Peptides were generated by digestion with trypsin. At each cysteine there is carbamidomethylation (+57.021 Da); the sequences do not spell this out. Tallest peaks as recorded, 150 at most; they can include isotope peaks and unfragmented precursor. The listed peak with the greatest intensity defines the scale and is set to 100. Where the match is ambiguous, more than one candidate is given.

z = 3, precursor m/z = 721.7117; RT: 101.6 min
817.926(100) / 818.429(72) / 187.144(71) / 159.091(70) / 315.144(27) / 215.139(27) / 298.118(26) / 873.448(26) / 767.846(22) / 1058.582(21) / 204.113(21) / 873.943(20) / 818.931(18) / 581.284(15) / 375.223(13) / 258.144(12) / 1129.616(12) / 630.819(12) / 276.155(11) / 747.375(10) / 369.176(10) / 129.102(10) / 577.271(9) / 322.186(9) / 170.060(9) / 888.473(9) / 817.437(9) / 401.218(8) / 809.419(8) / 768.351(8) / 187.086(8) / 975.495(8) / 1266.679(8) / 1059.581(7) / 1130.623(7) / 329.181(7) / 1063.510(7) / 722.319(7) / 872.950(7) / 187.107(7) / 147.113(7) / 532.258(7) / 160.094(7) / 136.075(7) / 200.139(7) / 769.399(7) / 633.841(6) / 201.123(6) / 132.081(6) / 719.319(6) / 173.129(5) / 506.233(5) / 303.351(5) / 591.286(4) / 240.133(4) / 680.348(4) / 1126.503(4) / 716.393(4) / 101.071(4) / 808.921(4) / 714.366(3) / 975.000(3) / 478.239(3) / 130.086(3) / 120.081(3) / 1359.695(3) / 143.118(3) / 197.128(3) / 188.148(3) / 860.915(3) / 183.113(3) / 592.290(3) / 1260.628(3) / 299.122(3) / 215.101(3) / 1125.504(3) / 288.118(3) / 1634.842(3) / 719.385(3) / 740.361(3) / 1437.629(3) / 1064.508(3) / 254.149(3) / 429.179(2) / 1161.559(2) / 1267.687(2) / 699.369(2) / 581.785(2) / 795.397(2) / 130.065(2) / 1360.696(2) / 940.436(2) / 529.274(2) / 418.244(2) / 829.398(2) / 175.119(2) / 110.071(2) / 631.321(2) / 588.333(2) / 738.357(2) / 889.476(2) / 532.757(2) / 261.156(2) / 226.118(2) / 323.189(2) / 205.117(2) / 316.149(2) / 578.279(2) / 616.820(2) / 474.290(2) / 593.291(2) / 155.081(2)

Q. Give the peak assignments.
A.
| m/z | ion |
|---|---|
| 101.07 | imm Q |
| 110.07 | imm H |
| 129.10 | y1-H2O |
| 130.07 | y2-NH3++ |
| 130.09 | y1-NH3 |
| 147.11 | y1 |
| 155.08 | internal PG |
| 159.09 | imm W |
| 160.09 | imm W isotope |
| 187.11 | internal VD-CO |
| 187.14 | a2 |
| 188.15 | a2 isotope |
| 197.13 | b2-H2O |
| 215.10 | internal VD |
| 215.14 | b2 |
| 226.12 | internal QP |
| 254.15 | internal PGV |
| 258.14 | y2-H2O |
| 276.16 | y2 |
| 315.14 | internal WQ |
| 316.15 | internal WQ isotope |
| 369.18 | internal PGVD |
| 375.22 | y3 |
| 401.22 | b3 |
| 474.29 | y4 |
| 506.23 | internal PGVDH |
| 529.27 | b4 |
| 577.27 | internal PGVDHA |
| 578.28 | internal PGVDHA isotope |
| 588.33 | y5 |
| 633.84 | y12++ |
| 699.37 | y6-NH3 |
| 716.39 | y6 |
| 769.40 | y15++ |
| 808.92 | y16-H2O++ |
| 809.42 | y16-NH3++ |
| 817.44 | y7 |
| 817.93 | y16++ |
| 818.43 | y16++ isotope |
| 818.93 | y16++ 2nd isotope |
| 872.95 | y17-H2O++ |
| 873.45 | y17-NH3++ |
| 873.94 | y17-NH3++ isotope |
| 888.47 | y8 |
| 889.48 | y8 isotope |
| 975.00 | y18++ |
| 1058.58 | y10 |
| 1059.58 | y10 isotope |
| 1129.62 | y11 |
| 1130.62 | y11 isotope |
| 1266.68 | y12 |
| 1267.69 | y12 isotope |
| 1634.84 | y16 |

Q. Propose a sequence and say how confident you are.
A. TLWQPGVDHAGIATQNVVEK
Match probability: 99%

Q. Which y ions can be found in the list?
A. y1, y2, y3, y4, y5, y6, y7, y8, y10, y11, y12, y15, y16 and y18.

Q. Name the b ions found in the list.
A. b2, b3 and b4.

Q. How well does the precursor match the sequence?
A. Theoretical m/z = 721.7113, thus error = +0.6 ppm.